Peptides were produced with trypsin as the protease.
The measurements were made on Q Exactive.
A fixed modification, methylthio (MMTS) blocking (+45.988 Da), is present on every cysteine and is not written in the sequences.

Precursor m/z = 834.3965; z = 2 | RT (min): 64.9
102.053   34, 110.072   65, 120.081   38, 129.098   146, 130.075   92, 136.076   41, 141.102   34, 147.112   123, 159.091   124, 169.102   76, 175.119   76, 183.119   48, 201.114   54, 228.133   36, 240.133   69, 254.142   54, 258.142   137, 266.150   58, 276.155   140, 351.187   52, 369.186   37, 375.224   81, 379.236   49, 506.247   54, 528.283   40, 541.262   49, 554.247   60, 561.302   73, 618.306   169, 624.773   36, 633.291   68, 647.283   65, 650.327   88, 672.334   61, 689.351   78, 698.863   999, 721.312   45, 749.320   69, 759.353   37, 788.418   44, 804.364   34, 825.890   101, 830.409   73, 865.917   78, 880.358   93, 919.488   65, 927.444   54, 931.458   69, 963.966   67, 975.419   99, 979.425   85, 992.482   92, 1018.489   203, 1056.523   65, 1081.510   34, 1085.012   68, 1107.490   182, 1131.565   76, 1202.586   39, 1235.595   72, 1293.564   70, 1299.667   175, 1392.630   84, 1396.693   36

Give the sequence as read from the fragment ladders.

The precursor sits at m/z 834.3965 with charge 2+, so the neutral mass is 1666.778 Da.

y ladder from the C-terminus, baseline water + proton = 19.018:
y1 147.112: +128.094 = K
y2 276.155: +129.043 = E
y3 375.224: +99.069 = V
y4 561.302: +186.078 = W
y5 689.351: +128.049 = Q
y6 788.418: +99.067 = V
y8 1056.523: +268.105 = possibly H + M (order not shown)
Step from the final y ion to the whole peptide (MH+): 611.26 = an unread stretch

b ions in order from the N-terminus, measured from a proton (1.007):
b ion 240.133: +239.126 = an unread stretch
b ion 749.320: +509.187 = an unread stretch
b ion 880.358: +131.038 = M
b ion 979.425: +99.067 = V
b ion 1107.490: +128.065 = Q
b ion 1293.564: +186.074 = W
b ion 1392.630: +99.066 = V
Last b ion to whole peptide (MH+, less water): 257.15 = possibly E + K, or R + T (order not shown)

b 240.133 plus y 1056.523 differs from the neutral mass plus two protons by 372.14 = an unread stretch
b 749.320 plus y 1056.523 differs from the neutral mass plus two protons by 137.05 = H

Partial sequence: <gap 239.126><gap 372.14>HMVQWVEK.

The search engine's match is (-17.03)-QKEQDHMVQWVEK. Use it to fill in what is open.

(-17.03)-QK accounts for the 239.126 gap (calc. 239.127).
EQD accounts for the 372.14 gap (calc. 372.128).
The peptide's calculated mass is 1666.777 Da.

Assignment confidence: very high
Assigned peaks:
ion	m/z
imm(H)	110.072
y1	147.112
imm(W)	159.091
b2	240.133
y2-H2O	258.142
y2	276.155
y3	375.224
b9^2	554.247
y4	561.302
b10^2	647.283
y5-NH3	672.334
y5	689.351
b6	749.320
y6	788.418
precursor-NH3^2	825.890
b7	880.358
b8	979.425
y8	1056.523
b9	1107.490
b10	1293.564
b11	1392.630